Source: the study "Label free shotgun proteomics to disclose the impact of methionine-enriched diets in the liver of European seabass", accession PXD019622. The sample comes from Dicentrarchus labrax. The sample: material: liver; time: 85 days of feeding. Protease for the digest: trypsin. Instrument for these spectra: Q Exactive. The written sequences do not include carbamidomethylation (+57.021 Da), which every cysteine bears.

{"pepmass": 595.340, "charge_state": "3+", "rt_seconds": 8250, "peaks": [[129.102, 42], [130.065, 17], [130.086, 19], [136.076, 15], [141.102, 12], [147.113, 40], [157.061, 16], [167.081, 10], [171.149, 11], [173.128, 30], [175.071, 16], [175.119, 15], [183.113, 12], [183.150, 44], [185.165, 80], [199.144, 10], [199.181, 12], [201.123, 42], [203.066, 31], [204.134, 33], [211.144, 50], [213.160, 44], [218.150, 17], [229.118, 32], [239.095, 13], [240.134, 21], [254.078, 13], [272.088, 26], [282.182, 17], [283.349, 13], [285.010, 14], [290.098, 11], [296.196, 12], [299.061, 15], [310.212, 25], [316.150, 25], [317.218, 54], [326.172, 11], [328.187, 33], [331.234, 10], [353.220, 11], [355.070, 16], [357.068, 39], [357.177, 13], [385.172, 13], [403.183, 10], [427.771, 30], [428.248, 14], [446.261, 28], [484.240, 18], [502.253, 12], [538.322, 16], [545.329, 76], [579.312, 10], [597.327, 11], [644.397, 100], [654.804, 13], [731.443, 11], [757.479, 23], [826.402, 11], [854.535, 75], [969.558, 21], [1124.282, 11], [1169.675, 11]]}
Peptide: VIDSSLSLDPLVVELGK 0.99
Chemical formula: C80H138N18O27
Calculated monoisotopic mass: 1782.9979 Da
Organism: Dicentrarchus labrax
Observed mass: 1782.998 Da
What each peak is:
- 644.397: y6
- 185.165: a2
- 545.329: y5
- 854.535: y8
- 317.218: y3
- 211.144: int(PL)
- 183.150: int(PL-CO)
- 213.160: b2
- 129.102: y1-H2O
- 201.123: int(SL)
- 147.113: y1
- 328.187: b3
- 204.134: y2
- 229.118: int(ID)
- 203.066: int(DS)
- 173.128: int(SL-CO)
- 427.771: y8 2+
- 446.261: y4
- 272.088: int(DSS-H2O)
- 316.150: int(IDS)
- 310.212: int(PLV)
- 757.479: y7
- 969.558: y9
- 130.086: y1-NH3
- 484.240: b5-H2O
- 157.061: int(SS-H2O)
- 538.322: int(PLVVE)
- 175.071: int(SS)
- 428.248: y4-H2O
- 183.113: int(SL-H2O)
- 502.253: b5
- 1169.675: y11
- 326.172: int(LDP)
- 171.149: int(VV-CO)
- 290.098: int(DSS)
- 597.327: b6-H2O
- 403.183: int(IDSS)
- 199.144: int(VV)